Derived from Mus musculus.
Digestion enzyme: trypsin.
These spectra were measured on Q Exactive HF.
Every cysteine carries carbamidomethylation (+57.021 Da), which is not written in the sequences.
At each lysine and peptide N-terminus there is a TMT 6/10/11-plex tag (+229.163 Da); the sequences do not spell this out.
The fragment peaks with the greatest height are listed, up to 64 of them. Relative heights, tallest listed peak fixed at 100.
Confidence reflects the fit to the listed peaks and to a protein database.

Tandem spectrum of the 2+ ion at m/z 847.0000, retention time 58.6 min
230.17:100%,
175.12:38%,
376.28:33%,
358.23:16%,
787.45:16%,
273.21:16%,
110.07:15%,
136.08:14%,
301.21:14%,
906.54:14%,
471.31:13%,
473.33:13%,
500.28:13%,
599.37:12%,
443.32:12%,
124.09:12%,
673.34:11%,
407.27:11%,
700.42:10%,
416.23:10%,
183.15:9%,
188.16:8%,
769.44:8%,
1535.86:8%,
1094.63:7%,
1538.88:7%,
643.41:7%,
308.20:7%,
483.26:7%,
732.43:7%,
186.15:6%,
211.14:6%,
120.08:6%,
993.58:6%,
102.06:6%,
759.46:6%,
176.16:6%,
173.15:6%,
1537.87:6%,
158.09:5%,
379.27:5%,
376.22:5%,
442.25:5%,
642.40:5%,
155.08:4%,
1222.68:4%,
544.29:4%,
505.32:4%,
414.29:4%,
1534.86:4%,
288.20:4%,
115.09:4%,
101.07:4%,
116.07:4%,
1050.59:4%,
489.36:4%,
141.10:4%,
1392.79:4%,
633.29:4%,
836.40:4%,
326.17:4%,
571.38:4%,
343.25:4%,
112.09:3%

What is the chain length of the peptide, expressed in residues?
Number of residues: 14.

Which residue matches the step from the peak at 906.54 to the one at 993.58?
Between the peaks lies a gap of 87.04, matching serine (S), for which the residue mass is 87.03.

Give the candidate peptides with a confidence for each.
1. AGIQTSPPIVPLDR (0.99)

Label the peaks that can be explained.
  175.12 y1
  500.28 y4
  906.54 y8
  993.58 y9
  1222.68 y11
  1392.79 y13
  301.21 b1
  358.23 b2
  471.31 b3
  599.37 b4
  700.42 b5
  787.45 b6
  158.09 y1-NH3
  483.26 y4-NH3
  769.44 b6-H2O
  273.21 a1
  443.32 a3
  571.38 a4
  759.46 a6
  308.20 internal PPI
  326.17 internal PLD
  407.27 internal PPIV
  101.07 Q immonium
  112.09 R-NH3 immonium
  230.17 intact tag

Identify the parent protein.
Peroxisomal membrane protein PEX16 (Pex16, Q91XC9), residues 133 to 146.

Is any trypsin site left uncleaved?
No, none.